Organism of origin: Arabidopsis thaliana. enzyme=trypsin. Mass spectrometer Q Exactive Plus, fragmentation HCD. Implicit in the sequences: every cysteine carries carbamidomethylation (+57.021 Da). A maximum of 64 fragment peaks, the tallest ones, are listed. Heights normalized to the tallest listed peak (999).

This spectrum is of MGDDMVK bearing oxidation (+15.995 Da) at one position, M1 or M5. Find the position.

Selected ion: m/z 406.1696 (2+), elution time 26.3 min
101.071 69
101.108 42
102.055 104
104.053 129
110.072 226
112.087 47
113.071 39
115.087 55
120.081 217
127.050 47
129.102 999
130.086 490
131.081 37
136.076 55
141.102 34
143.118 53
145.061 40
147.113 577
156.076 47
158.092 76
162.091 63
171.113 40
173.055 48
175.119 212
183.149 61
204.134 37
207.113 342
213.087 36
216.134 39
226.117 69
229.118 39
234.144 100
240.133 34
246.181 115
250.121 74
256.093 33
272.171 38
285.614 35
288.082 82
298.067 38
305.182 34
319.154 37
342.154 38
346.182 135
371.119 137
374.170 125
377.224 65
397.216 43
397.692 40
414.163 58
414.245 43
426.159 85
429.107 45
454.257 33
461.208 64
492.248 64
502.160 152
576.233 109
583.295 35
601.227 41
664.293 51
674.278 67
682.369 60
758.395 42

So it is M1: M(+15.99)GDDMVK. Checked against y_3 at 377.224, y_4 at 492.248 and y_6 at 664.293: M1 fits, no fit for M5.

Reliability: secure, 99%
Assigned peaks:
101.108 Imm-K
104.053 Imm-M
129.102 y_1-H2O
130.086 y_1-NH3
147.113 y_1
246.181 y_2
256.093 b_3-CH4SO
288.082 int(GDD)
371.119 b_4-CH4SO
374.170 precursor-CH4SO++
377.224 y_3
492.248 y_4
502.160 b_5-CH4SO
601.227 b_6-CH4SO
664.293 y_6